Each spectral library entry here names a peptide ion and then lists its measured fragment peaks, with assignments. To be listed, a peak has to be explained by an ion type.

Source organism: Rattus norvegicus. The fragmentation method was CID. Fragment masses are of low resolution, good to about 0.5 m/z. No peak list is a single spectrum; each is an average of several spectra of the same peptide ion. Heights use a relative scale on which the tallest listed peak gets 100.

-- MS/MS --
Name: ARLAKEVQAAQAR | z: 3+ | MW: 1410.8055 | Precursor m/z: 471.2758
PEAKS
> [228.10,8.17%] <b2 or y2-H2O>
> [246.20,8.12%] <y2>
> [270.70,3.85%] <b5++>
> [326.30,33.08%] <b6-H2O++>
> [335.30,16.88%] <b6++>
> [372.30,3.69%] <y7++>
> [374.30,28.59%] <y3>
> [375.20,5.38%] <y3 isotope>
> [384.90,32.71%] <b7++>
> [412.30,25.00%] <b4>
> [439.80,12.04%] <b8-H2O++>
> [445.30,46.14%] <y4>
> [446.40,9.60%] <y4 isotope>
> [516.30,100.00%] <y5>
> [517.30,18.10%] <y5 isotope>
> [540.40,30.91%] <b5>
> [541.30,8.16%] <b5 isotope>
> [593.00,12.52%] <y11++>
> [627.40,12.13%] <y6-NH3>
> [628.30,4.59%] <y6-NH3 isotope>
> [644.40,62.84%] <y6>
> [645.40,12.07%] <y6 isotope>
> [669.50,16.46%] <b6>
> [743.40,11.37%] <y7>
> [744.40,3.84%] <y7 isotope>
> [768.40,11.57%] <b7>
Conf.: confident, 99%

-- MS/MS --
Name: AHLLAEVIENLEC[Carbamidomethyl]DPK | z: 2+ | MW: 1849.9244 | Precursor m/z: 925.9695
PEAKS
> [322.20,19.52%] <b3>
> [506.40,23.58%] <b5>
> [519.20,34.30%] <y4>
> [635.40,40.53%] <b6>
> [648.40,48.49%] <y5>
> [734.40,89.16%] <b7>
> [735.50,38.43%] <b7 isotope>
> [761.40,27.98%] <y6>
> [804.60,25.32%] <b14++>
> [847.40,100.00%] <b8>
> [848.50,40.23%] <b8 isotope>
> [875.30,87.65%] <y7>
> [890.70,45.63%] <y15++>
> [916.70,21.70%] <precursor-H2O++>
> [976.40,70.61%] <b9>
> [977.50,36.91%] <b9 isotope>
> [1004.40,82.32%] <y8>
> [1005.40,42.65%] <y8 isotope>
> [1090.60,23.22%] <b10>
> [1091.60,17.57%] <b10 isotope>
> [1117.40,98.39%] <y9>
> [1118.40,54.10%] <y9 isotope>
> [1203.50,55.52%] <b11>
> [1204.60,32.20%] <b11 isotope>
> [1216.40,48.90%] <y10>
> [1217.50,26.15%] <y10 isotope>
> [1332.60,52.00%] <b12>
> [1333.60,32.20%] <b12 isotope>
> [1345.60,36.65%] <y11>
> [1346.50,26.29%] <y11 isotope>
> [1416.60,37.55%] <y12>
> [1417.60,24.74%] <y12 isotope>
> [1492.60,42.11%] <b13>
> [1493.70,33.57%] <b13 isotope>
> [1529.60,23.22%] <y13>
> [1530.60,20.67%] <y13 isotope>
> [1590.60,17.66%] <b14-NH3>
> [1591.40,15.73%] <b14-NH3 isotope>
> [1607.60,94.92%] <b14>
> [1608.60,78.03%] <b14 isotope>
> [1642.80,21.07%] <y14>
> [1643.70,19.60%] <y14 isotope>
Conf.: confident, 99%

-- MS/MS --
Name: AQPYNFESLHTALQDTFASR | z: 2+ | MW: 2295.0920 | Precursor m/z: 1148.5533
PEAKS
> [581.30,20.06%] <y5>
> [582.40,5.50%] <y5 isotope>
> [696.30,6.71%] <y6>
> [824.40,9.72%] <y7>
> [825.40,3.21%] <y7 isotope>
> [937.50,14.28%] <y8 or b8>
> [1008.50,16.27%] <y9>
> [1009.50,7.94%] <y9 isotope>
> [1040.30,34.55%] <y18-H2O++>
> [1049.20,100.00%] <y18++>
> [1109.50,23.45%] <y10>
> [1110.50,11.34%] <y10 isotope>
> [1187.40,8.14%] <b10>
> [1188.50,4.54%] <b10 isotope>
> [1228.60,6.83%] <y11-H2O>
> [1246.50,31.45%] <y11>
> [1247.60,17.00%] <y11 isotope>
> [1288.50,7.40%] <b11>
> [1289.60,4.65%] <b11 isotope>
> [1359.60,12.48%] <b12 or y12>
> [1428.70,3.17%] <y13-H2O>
> [1446.70,14.42%] <y13>
> [1447.70,9.40%] <y13 isotope>
> [1472.60,6.17%] <b13>
> [1473.70,4.16%] <b13 isotope>
> [1575.70,7.13%] <y14>
> [1576.80,5.05%] <y14 isotope>
> [1600.60,4.12%] <b14>
> [1698.60,3.16%] <b15-NH3>
> [1715.60,10.50%] <b15>
> [1716.70,7.68%] <b15 isotope>
> [1722.70,4.25%] <y15>
> [1723.70,3.66%] <y15 isotope>
Conf.: confident, 99%

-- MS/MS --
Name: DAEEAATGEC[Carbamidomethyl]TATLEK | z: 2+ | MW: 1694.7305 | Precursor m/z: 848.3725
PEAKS
> [389.30,10.96%] <y3>
> [490.30,42.07%] <y4>
> [516.20,11.75%] <b5>
> [561.30,12.73%] <y5>
> [587.30,23.40%] <b6>
> [662.40,14.47%] <y6>
> [670.30,20.79%] <b7-H2O>
> [688.20,39.87%] <b7>
> [689.30,7.49%] <b7 isotope>
> [690.90,7.14%] <y13++>
> [727.30,12.56%] <b8-H2O>
> [745.30,9.79%] <b8>
> [755.60,8.05%] <y14++>
> [804.40,13.93%] <y7-H2O>
> [822.40,37.11%] <y7>
> [874.30,13.43%] <b9>
> [951.40,25.32%] <y8>
> [990.50,7.78%] <y9-H2O>
> [1008.40,100.00%] <y9>
> [1009.40,17.10%] <y9 isotope>
> [1034.40,7.92%] <b10>
> [1091.50,7.87%] <y10-H2O>
> [1109.50,62.94%] <y10>
> [1110.50,19.97%] <y10 isotope>
> [1135.20,7.89%] <b11>
> [1162.50,16.16%] <y11-H2O>
> [1163.70,6.72%] <y11-H2O isotope>
> [1180.40,34.06%] <y11>
> [1181.50,9.89%] <y11 isotope>
> [1188.40,19.37%] <b12-H2O>
> [1206.30,41.89%] <b12>
> [1233.60,8.84%] <y12-H2O>
> [1251.50,14.25%] <y12>
> [1289.40,12.05%] <b13-H2O>
> [1307.40,18.51%] <b13>
> [1402.50,16.93%] <b14-H2O>
> [1420.50,15.65%] <b14>
> [1531.60,11.64%] <b15-H2O>
> [1549.40,27.12%] <b15>
> [1550.60,14.34%] <b15 isotope>
Conf.: confident, 99%